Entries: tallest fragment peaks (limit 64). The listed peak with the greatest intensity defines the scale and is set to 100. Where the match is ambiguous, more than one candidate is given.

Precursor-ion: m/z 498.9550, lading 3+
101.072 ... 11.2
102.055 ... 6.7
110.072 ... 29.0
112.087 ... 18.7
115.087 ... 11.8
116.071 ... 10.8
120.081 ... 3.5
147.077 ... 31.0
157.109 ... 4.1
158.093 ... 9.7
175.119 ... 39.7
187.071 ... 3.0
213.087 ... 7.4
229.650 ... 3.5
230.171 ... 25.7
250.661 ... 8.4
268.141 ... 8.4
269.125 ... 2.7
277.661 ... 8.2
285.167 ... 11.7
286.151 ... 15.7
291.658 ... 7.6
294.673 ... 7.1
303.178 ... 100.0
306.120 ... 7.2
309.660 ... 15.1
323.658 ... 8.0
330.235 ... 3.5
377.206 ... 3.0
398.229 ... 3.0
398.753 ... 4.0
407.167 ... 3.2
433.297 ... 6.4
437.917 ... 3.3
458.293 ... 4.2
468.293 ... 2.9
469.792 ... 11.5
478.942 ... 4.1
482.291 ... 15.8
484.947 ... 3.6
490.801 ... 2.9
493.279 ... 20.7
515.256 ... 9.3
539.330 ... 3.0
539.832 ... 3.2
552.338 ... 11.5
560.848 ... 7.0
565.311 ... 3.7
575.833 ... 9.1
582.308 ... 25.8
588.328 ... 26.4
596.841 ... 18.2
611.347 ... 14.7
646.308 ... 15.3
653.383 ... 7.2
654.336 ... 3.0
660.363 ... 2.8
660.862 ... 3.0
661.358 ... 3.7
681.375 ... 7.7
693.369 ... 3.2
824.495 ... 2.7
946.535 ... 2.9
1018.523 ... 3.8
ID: [+229.1629]-NRQPVRPDQR, near certain, 99%
Formula: C59[13C]4H108N23[15N]O18 | Theoretical neutral mass: 1493.8378 Da | Precursor error: +3.6 ppm | Cleavages seen: 6 of 9 | Protein's organism: Mus musculus | Measured neutral mass: 1493.843 Da | Order taken from the database: N1-R2, Q3-V5
Peak assignments: 101.07 is imm(Q); 112.09 is imm(R-17); 157.11 is y1-18; 158.09 is y1-17; 175.12 is y1; 213.09 is PD internal; 230.17 is intact tag; 250.66 is b2(2+); 285.17 is y2-18; 286.15 is y2-17; 303.18 is y2; 377.21 is y6-17(2+); 482.29 is b6-17(2+); 490.80 is b6(2+); 493.28 is precursor-17(3+); 515.26 is y4; 539.33 is b7(2+); 539.83 is b7(2+) isotope; 565.31 is PVRPD internal; 588.33 is b8-17(2+); 596.84 is b8(2+); 611.35 is b3-17; 654.34 is y5-17; 693.37 is PVRPDQ internal; 824.50 is b5

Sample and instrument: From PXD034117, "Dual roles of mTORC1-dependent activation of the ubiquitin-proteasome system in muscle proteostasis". The sample was sourced from Mus musculus. For digestion, trypsin was used. Spectrometer: Q Exactive HF.